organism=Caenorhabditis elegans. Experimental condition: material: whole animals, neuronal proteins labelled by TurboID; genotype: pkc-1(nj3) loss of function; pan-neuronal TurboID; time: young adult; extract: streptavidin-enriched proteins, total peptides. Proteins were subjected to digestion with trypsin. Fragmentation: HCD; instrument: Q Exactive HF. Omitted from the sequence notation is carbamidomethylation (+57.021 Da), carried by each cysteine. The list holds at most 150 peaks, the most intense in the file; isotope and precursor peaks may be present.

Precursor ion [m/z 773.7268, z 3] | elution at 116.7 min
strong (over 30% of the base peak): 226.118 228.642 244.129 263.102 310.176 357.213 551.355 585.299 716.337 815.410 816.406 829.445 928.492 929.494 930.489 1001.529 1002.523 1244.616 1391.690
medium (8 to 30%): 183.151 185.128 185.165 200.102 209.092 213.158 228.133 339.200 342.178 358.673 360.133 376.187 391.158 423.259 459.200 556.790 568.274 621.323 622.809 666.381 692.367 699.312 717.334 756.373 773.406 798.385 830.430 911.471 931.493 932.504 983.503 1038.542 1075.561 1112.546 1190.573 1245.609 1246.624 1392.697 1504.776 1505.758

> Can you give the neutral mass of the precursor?
2318.159 Da. Working: subtract the proton mass 1.00728 from the m/z, then multiply by 3.

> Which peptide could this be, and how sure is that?
DKLNNMVLFDQATYDKLYK
Match confidence: confident

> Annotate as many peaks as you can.
185.165,int(VL-CO)
200.102,int(QA)
213.158,int(VL)
226.118,b2-H2O
228.133,int(LN)
244.129,b2
263.102,int(FD)
310.176,y2
339.200,b3-H2O
342.178,int(LNN)
357.213,b3
358.673,b6²⁺
360.133,int(NNM)
376.187,int(LFD)
391.158,int(FDQ)
423.259,y3
459.200,int(NNMV)
551.355,y4
556.790,y9-NH3²⁺
568.274,b5-NH3
585.299,b5
622.809,y10²⁺
666.381,y5
699.312,b6-NH3
716.337,b6
717.334,b6 M+1
798.385,b7-NH3
815.410,b7
816.406,b7 M+1
829.445,y6
911.471,b8-NH3
928.492,b8
929.494,b8 M+1
930.489,y7
931.493,y7 M+1
932.504,y7 M+2
1001.529,y8
1002.523,y8 M+1
1075.561,b9
1244.616,y10
1245.609,y10 M+1
1391.690,y11
1392.697,y11 M+1
1504.776,y12

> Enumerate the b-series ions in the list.
b2, b3, b5, b6, b7, b8 and b9.

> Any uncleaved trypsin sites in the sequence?
The number of missed sites is 2: after K2 and K16.

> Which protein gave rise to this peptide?
Small ribosomal subunit protein eS25 (rps-25, P52821), residues 38 to 56.